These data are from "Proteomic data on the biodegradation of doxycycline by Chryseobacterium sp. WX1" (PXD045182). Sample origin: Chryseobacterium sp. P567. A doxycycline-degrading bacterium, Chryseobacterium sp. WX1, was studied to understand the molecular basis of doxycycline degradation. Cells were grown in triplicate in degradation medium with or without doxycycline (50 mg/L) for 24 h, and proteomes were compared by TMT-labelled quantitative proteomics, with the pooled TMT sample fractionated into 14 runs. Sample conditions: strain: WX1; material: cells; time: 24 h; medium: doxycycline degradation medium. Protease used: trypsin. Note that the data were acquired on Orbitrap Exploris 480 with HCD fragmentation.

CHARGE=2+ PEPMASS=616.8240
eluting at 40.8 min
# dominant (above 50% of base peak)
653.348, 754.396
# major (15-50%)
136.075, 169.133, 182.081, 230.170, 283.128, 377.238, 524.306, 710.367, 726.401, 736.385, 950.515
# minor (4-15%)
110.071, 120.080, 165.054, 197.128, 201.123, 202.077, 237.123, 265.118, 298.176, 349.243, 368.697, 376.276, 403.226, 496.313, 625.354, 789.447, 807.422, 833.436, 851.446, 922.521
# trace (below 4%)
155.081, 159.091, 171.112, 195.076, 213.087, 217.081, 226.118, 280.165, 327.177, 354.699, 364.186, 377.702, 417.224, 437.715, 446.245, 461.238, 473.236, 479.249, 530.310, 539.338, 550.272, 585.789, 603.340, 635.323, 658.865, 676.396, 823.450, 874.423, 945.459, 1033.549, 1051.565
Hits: {"[TMT6plex]-FFETPVTY": 0.99}
Modifications: a TMT 6/10/11-plex tag on the N-terminus | Elemental formula: C58[13C]4H86N9[15N]O16 | Calculated mass: 1231.6328 Da | Mass error: +0.5 ppm | Bond coverage: 7 of 7 | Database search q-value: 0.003 | Measured neutral mass: 1231.633 Da
What each peak is: immonium F at 120.08, immonium Y at 136.08, int. PV-CO at 169.13, y1 at 182.08, int. PV at 197.13, int. VT at 201.12, tag ion at 230.17, y2-H2O at 265.12, int. TPV-H2O at 280.17, y2 at 283.13, int. TPV at 298.18, a1 at 349.24, y3-H2O at 364.19, b1 at 377.24, y4-H2O at 461.24, y4 at 479.25, a2 at 496.31, b2 at 524.31, a3 at 625.35, b3 at 653.35, a4 at 726.40, b4-H2O at 736.39, b4 at 754.40, a5 at 823.45, b5-H2O at 833.44, b5 at 851.45, a6 at 922.52, b6 at 950.52, b7-H2O at 1033.55, b7 at 1051.57